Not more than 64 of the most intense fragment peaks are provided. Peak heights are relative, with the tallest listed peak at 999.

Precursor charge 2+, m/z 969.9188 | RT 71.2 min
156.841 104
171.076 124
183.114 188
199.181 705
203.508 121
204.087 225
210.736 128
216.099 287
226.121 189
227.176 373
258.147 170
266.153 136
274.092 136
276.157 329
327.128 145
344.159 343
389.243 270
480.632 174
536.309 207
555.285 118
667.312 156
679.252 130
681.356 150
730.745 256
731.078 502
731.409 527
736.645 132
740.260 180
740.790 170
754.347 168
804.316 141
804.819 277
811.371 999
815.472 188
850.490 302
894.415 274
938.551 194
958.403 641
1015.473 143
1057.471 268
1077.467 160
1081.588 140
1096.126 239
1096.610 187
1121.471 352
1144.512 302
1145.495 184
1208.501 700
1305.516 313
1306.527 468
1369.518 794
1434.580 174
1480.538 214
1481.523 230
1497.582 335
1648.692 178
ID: LLSQQC(cm)SYM(ox)GGC(cm)FLEK (secure, 99%)
Modifications: carboxymethylation on C6, oxidation on M9 and carboxymethylation on C12; Molecular formula: C82H127N19O29S3; Precursor mass error: +1.1 ppm; Intensity explained: 53%; Backbone bonds with an ion: 11 of 15; Precursor neutral mass: 1937.823 Da; Residues the ladder does not order: S3-Q4, G11-C12, E15-K16
Peak assignments: 199.181 [a(2)]; 216.099 [int(SQ)]; 227.176 [b(2)]; 258.147 [y(2)-H2O]; 276.157 [y(2)]; 344.159 [int(SQQ)]; 389.243 [y(3)]; 536.309 [y(4)]; 754.347 [y(6)]; 804.316 [y(13)-H2O++]; 811.371 [y(7)]; 958.403 [y(8)]; 1057.471 [y(9)-CH4SO]; 1121.471 [y(9)]; 1208.501 [y(10)]; 1305.516 [y(11)-CH4SO]; 1306.527 [y(11)-CH4SO isotope]; 1369.518 [y(11)]; 1480.538 [y(12)-NH3]; 1497.582 [y(12)]

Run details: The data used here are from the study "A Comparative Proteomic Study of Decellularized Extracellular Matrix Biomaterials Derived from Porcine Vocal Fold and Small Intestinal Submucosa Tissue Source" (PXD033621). The sample under study is from Sus scrofa. Peptides were generated by digestion with trypsin. The instrument used was Orbitrap Fusion.